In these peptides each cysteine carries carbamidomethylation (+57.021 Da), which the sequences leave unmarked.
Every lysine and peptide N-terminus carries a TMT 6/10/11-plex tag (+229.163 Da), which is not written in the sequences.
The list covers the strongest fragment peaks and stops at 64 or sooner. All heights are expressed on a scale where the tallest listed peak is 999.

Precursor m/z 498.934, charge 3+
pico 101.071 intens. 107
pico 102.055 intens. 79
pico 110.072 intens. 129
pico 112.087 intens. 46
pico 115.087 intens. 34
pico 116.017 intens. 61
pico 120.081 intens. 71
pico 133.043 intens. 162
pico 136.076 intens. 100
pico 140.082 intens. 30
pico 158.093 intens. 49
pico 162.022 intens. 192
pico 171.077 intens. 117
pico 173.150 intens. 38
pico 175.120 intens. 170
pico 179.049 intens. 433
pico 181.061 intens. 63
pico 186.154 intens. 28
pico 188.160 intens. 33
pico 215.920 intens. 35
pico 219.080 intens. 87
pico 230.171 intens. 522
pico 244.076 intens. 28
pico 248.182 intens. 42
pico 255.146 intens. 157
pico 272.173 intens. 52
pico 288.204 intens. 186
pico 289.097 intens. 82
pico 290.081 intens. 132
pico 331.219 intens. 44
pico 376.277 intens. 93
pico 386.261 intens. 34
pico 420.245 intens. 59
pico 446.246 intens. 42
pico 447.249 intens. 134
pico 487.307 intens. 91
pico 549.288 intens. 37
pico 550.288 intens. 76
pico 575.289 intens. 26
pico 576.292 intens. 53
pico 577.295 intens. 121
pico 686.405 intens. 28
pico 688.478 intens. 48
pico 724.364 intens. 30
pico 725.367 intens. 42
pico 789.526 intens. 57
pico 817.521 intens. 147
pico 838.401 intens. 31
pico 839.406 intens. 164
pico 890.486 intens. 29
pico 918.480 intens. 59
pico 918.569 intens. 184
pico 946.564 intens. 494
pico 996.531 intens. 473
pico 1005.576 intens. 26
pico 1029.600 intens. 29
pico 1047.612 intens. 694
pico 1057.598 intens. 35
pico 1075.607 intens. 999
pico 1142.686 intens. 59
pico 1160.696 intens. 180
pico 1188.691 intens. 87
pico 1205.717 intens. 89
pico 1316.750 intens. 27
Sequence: TKEEELQC [0.99]
PTMs: only the fixed ones
Calculated mass: 1493.7801 Da
Intensity explained: 56%
Bond coverage: 7 of 7
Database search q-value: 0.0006
From protein: Tumor protein D53 (TPD52L1, Q16890)
Taxon: Homo sapiens
Assignments:
| m/z | ion |
|---|---|
| 179.049 | y1 +C |
| 331.219 | b1 +T |
| 688.478 | b2 +K |
| 817.521 | b3 +E |
| 946.564 | b4 +E |
| 1075.607 | b5 +E |
| 1188.691 | b6 +L |
| 1316.750 | b7 +Q |
| 289.097 | y2-H2O |
| 290.081 | y2-NH3 |
| 1057.598 | b5-H2O |
| 789.526 | a3 |
| 918.569 | a4 |
| 1047.612 | a5 |
| 1160.696 | a6 |
| 101.071 | imm. Q |
| 102.055 | imm. E |
| 133.043 | imm. C(cam) |
| 230.171 | cleaved tag |

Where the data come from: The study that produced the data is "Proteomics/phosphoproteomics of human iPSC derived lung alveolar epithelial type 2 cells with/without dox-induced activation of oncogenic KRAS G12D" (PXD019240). Species of origin: Homo sapiens. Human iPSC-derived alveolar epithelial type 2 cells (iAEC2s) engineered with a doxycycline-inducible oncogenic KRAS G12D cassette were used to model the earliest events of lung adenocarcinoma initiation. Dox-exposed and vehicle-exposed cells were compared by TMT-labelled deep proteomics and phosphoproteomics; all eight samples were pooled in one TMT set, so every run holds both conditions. Experimental condition: strain: iPSC line with NKX2-1 GFP and SFTPC tdTomato reporters; material: iPSC-derived alveolar epithelial type 2 cells; genotype: doxycycline-inducible KRAS G12D in AAVS1; extract: whole proteome; tmt mix: doxycycline vs vehicle. Protein cleavage by trypsin. Instrument: Q Exactive HF-X. Fragment peaks have been charge-reduced to 1+ wherever their charge could be determined.